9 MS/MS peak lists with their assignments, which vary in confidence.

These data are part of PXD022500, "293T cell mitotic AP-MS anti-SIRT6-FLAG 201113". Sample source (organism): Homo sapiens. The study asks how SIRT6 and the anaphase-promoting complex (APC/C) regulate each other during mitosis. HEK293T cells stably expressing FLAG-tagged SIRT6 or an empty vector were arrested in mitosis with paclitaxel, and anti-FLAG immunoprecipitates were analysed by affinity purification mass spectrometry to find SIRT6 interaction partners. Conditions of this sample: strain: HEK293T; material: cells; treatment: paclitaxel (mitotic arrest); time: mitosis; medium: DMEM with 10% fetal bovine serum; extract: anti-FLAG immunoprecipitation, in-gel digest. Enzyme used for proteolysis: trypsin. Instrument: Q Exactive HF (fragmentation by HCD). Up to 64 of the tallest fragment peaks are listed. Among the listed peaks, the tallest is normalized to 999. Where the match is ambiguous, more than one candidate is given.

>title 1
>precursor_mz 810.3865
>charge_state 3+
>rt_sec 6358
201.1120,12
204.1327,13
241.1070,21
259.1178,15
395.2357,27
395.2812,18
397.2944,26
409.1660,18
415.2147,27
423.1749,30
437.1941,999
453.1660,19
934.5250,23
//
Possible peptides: not identified

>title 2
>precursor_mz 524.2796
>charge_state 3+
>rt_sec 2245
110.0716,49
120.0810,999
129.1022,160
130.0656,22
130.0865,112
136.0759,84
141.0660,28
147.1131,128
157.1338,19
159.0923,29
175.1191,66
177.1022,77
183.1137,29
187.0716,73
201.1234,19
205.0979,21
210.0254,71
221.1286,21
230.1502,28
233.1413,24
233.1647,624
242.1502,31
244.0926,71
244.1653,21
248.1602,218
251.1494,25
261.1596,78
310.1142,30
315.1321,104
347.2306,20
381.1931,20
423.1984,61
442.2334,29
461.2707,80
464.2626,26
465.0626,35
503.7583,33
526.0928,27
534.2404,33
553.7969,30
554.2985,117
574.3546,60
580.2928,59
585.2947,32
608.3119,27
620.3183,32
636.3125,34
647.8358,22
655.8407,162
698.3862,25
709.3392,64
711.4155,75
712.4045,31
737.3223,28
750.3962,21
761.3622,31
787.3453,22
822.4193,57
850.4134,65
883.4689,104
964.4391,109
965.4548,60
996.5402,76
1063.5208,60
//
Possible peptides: {"FIADQLD[Carbamidomethyl]HLNVTK": 0.70, "FIADQLDH[Carbamidomethyl]LNVTK": 0.05}
Annotated peaks (first sequence): 110.07: Imm-H, 120.08: Imm-F, 129.10: y1-H2O, 130.09: y1-NH3, 147.11: y1, 183.11: VT-H2O internal, 187.07: AD internal, 201.12: VT internal, 230.15: y2-H2O, 233.16: a2, 242.15: QL internal, 244.09: DQ internal, 248.16: y2, 251.15: HL internal, 261.16: b2, 310.11: D[Carbamidomethyl]H internal, 315.13: ADQ internal, 347.23: y3, 423.20: LD[Carbamidomethyl]H internal, 442.23: y7++, 461.27: y4, 464.26: HLNV internal, 553.80: y9-H2O++, 554.30: y9-NH3++, 574.35: y5, 620.32: y10++, 655.84: y11++, 711.42: y6, 883.47: y7, 996.54: y8

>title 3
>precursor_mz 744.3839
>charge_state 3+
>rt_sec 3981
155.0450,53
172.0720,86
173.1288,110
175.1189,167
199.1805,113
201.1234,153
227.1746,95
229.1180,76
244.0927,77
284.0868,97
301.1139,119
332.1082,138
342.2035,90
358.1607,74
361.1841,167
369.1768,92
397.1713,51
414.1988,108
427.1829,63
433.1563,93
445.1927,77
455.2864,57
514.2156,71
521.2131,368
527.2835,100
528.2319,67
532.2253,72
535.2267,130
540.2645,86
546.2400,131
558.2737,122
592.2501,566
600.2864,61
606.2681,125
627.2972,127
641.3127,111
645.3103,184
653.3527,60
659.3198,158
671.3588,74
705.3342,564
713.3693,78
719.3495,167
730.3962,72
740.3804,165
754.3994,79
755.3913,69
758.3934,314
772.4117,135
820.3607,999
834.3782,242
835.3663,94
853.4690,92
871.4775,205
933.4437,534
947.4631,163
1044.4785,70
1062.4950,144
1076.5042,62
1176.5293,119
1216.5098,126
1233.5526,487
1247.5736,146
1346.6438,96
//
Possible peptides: no peptide assigned

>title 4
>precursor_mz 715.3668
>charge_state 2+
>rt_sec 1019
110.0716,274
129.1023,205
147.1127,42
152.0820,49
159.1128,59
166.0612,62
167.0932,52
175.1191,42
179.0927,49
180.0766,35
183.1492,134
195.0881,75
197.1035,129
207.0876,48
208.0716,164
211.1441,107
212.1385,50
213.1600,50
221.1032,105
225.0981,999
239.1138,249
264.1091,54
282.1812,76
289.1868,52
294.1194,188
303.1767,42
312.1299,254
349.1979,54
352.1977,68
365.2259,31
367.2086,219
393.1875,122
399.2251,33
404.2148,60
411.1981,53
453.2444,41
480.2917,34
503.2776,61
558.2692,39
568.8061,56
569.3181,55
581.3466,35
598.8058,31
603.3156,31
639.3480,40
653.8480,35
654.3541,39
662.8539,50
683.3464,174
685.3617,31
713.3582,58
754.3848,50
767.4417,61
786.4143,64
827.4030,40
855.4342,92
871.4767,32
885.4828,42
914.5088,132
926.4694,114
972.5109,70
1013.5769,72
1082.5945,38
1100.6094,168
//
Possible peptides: {"SHSVFSVTIH[Carbamidomethyl]MK": 0.20, "SHSVFSVTIHM[Carbamidomethyl]K": 0.15}
Annotated peaks (first sequence): 110.07: Imm-H, 129.10: y1-H2O, 147.11: y1, 197.10: a2, 207.09: b2-H2O, 225.10: b2, 294.12: b3-H2O, 312.13: b3, 393.19: b4-H2O, 411.20: b4, 558.27: b5, 603.32: y10++, 827.40: b8-H2O, 855.43: y7-NH3

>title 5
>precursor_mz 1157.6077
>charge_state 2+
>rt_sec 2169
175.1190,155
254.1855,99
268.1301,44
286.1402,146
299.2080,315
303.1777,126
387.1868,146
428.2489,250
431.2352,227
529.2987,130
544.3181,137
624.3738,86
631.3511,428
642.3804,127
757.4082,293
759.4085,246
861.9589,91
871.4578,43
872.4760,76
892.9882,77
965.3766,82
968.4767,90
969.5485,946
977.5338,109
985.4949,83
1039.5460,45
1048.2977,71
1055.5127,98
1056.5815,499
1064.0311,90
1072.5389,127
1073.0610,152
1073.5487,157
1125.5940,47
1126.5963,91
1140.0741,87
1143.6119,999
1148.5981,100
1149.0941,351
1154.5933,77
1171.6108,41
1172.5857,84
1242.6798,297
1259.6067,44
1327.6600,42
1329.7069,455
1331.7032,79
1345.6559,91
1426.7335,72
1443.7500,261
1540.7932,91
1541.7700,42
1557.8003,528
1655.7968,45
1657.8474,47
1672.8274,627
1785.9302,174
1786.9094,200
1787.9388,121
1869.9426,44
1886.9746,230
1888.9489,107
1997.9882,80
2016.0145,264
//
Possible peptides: {"[Carbamidomethyl]-LKETIDNNSVSSPLQSLQQR": 0.70}
Annotated peaks: 175.12: y1, 299.21: b2, 303.18: y2, 428.25: b3, 431.24: y3, 529.30: b4, 544.32: y4, 624.37: b5-H2O, 631.35: y5, 642.38: b5, 757.41: b6, 759.41: y6, 871.46: b7, 968.48: b8-NH3, 969.55: y8, 985.49: b8, 1039.55: y9-NH3, 1055.51: b9-NH3, 1056.58: y9, 1064.03: y19-NH3++, 1072.54: b9, 1073.55: b9 iso1, 1125.59: y10-H2O, 1126.60: y10-NH3, 1143.61: y10, 1148.60: precursor-H2O++, 1149.09: precursor-NH3++, 1171.61: b10, 1242.68: y11, 1327.66: b12-H2O, 1329.71: y12, 1345.66: b12, 1426.73: y13-NH3, 1443.75: y13, 1540.79: y14-NH3, 1557.80: y14, 1655.80: y15-NH3, 1672.83: y15, 1785.93: y16, 1869.94: y17-NH3, 1886.97: y17, 1997.99: y18-H2O, 2016.01: y18

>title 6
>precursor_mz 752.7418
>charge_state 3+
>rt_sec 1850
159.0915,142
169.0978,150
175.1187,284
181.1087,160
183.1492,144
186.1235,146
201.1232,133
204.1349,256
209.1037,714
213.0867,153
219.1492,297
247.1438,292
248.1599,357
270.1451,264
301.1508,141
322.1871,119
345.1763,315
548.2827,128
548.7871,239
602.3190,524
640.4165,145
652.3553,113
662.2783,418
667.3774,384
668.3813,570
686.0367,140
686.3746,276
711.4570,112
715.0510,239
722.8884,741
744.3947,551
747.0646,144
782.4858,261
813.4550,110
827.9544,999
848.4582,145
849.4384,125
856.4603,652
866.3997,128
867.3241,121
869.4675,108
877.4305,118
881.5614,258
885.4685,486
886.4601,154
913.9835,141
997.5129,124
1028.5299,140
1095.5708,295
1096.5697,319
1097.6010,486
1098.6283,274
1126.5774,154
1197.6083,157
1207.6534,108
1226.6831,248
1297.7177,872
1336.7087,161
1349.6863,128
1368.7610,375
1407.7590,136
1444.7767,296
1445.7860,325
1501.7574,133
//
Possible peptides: {"LSTK[Carbamidomethyl]DPLPTIASREEIEATK": 0.25, "LSTKD[Carbamidomethyl]PLPTIASREEIEATK": 0.05, "[Carbamidomethyl]-LSTKDPLPTIASREEIEATK": 0.05}
Annotated peaks (first sequence): 201.12: b2, 248.16: y2, 602.32: b5, 652.36: y17+++, 686.04: y18+++, 686.37: y18+++ iso1, 715.05: y19+++, 722.89: y13++, 747.06: precursor-NH3+++, 827.95: y15++, 848.46: b15++, 885.47: y16++, 1028.53: y18++, 1444.78: y13, 1445.79: y13 iso1

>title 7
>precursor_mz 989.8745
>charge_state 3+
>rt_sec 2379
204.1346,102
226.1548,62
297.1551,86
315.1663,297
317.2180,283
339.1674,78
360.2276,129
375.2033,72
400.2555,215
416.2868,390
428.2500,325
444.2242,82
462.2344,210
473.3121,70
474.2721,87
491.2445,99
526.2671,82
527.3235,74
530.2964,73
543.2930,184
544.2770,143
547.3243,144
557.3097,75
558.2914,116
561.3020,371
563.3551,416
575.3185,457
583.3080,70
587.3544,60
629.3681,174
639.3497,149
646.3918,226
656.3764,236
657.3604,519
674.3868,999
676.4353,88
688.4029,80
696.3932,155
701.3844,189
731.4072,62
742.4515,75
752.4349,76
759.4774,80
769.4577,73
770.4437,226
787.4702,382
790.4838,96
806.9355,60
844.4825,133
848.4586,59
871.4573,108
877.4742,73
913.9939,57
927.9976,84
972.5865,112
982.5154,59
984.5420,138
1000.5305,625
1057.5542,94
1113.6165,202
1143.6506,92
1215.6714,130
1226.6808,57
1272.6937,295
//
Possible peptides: {"KPLPDH[Carbamidomethyl]VSIVEPKDEILPTTPISEQK": 0.20, "KPLPD[Carbamidomethyl]HVSIVEPKDEILPTTPISEQK": 0.05}
Annotated peaks (first sequence): 226.15: b2, 491.24: y4, 557.31: y10++, 583.31: PKDEI internal, 696.39: PKDEIL internal, 701.38: y6, 806.94: b14++, 848.46: y15++, 871.46: b15++, 928.00: b16++, 982.52: y9-H2O, 984.54: b17++, 1000.53: y9, 1113.62: y10, 1143.65: b10, 1272.69: b11

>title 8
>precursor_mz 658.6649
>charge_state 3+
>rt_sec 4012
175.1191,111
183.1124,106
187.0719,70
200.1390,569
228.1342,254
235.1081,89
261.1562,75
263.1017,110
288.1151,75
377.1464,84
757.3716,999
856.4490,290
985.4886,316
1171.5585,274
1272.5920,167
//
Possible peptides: {"NLVDFLTGEEVVC[Carbamidomethyl]H[Oxidation]VAR": 0.35}
Annotated peaks: 175.12: y1, 187.07: GE internal, 200.14: a2, 228.13: b2, 235.11: DF-CO internal, 263.10: DF internal, 757.37: y6, 856.45: y7, 985.49: y8, 1171.56: y10, 1272.59: y11

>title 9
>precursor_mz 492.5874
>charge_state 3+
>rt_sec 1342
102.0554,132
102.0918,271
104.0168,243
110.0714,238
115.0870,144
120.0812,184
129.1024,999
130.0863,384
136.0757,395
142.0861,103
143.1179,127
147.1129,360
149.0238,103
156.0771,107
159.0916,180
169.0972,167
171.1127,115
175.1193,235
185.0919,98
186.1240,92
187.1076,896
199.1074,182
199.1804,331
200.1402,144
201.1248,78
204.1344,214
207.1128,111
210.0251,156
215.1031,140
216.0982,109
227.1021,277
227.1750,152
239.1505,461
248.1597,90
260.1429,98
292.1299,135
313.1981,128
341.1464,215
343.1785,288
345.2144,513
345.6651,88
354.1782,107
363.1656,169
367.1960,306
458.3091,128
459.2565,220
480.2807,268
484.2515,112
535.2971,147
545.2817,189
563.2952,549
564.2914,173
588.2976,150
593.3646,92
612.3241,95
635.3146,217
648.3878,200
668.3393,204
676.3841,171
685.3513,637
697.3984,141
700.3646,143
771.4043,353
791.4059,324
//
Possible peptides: {"[Carbamidomethyl]-VRYSLDPENPTK": 0.70}
Annotated peaks: 102.06: Imm-E, 129.10: a1, 130.09: y1-NH3, 136.08: Imm-Y, 147.11: y1, 248.16: y2, 313.20: b2, 341.15: PEN internal, 343.18: y6++, 345.21: y3, 459.26: y4, 535.30: a4, 545.28: b4-H2O, 563.30: b4, 588.30: y5, 648.39: a5, 676.38: b5, 685.35: y6, 791.41: b6